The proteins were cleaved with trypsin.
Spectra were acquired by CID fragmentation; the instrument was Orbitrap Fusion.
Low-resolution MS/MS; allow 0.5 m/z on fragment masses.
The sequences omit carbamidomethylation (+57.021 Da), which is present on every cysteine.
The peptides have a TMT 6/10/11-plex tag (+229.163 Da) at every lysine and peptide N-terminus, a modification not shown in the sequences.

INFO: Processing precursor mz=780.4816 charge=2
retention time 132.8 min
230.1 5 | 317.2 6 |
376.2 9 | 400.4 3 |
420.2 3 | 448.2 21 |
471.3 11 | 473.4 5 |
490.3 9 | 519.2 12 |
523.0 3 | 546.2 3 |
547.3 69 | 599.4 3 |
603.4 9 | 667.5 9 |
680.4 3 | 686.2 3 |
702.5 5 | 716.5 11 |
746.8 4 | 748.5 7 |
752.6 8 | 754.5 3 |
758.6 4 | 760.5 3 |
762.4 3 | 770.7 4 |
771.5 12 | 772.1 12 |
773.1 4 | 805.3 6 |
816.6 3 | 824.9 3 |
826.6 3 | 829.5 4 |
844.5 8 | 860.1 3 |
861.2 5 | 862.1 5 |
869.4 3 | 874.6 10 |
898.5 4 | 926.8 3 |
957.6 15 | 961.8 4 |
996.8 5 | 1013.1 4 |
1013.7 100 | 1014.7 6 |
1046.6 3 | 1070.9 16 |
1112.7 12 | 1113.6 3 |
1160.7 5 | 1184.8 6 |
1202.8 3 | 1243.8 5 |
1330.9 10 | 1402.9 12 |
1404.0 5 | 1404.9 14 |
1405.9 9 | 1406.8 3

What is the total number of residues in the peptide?
10 residues long.

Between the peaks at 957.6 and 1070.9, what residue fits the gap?
The separation is 113.3, consistent with leucine or isoleucine (L/I) at residue mass 113.1.

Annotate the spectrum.
376.2 -> y1; 490.3 -> y2; 603.4 -> y3; 716.5 -> y4; 1013.7 -> y7; 1112.7 -> y8; 1243.8 -> y9; 317.2 -> b1; 448.2 -> b2; 547.3 -> b3; 844.5 -> b6; 957.6 -> b7; 1070.9 -> b8; 1184.8 -> b9; 473.4 -> y2-NH3; 898.5 -> y6-H2O; 826.6 -> b6-H2O; 519.2 -> a3; 816.6 -> a6; 771.5 -> prec-H2O++; 1014.7 -> y7 M+1; 1113.6 -> y8 M+1

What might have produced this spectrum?
SMVPSILINK
Est. probability: 99%

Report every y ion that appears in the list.
y1, y2, y3, y4, y7, y8 and y9.